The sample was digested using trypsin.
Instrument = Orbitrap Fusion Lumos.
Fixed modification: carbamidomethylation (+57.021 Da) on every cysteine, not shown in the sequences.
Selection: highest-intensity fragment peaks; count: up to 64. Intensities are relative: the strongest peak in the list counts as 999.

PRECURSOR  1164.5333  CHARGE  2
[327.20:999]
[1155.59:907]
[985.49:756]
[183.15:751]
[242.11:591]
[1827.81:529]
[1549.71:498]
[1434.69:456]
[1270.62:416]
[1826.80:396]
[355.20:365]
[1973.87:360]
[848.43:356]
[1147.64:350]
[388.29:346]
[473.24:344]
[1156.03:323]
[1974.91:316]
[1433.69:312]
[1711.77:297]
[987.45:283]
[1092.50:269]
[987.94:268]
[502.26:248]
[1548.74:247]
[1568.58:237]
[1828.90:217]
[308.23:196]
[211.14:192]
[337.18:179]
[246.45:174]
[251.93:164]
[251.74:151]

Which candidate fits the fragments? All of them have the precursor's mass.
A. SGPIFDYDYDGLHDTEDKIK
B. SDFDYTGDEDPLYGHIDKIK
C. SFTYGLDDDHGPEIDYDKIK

A, SGPIFDYDYDGLHDTEDKIK. Number of matched b and y ions: 11 for A, 1 for B and 1 for C.

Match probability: 99%
Ions assigned: internal PI-CO at 183.15; internal PI at 211.14; b3 at 242.11; a4 at 327.20; b4-H2O at 337.18; b4 at 355.20; y3 at 388.29; internal PIFD at 473.24; b5 at 502.26; y7 at 848.43; y8 at 985.49; precursor-NH3++ at 1156.03; y11 at 1270.62; y12 at 1433.69; y12 iso1 at 1434.69; y14 at 1711.77; y15 at 1826.80; y15 iso1 at 1827.81; y16 at 1973.87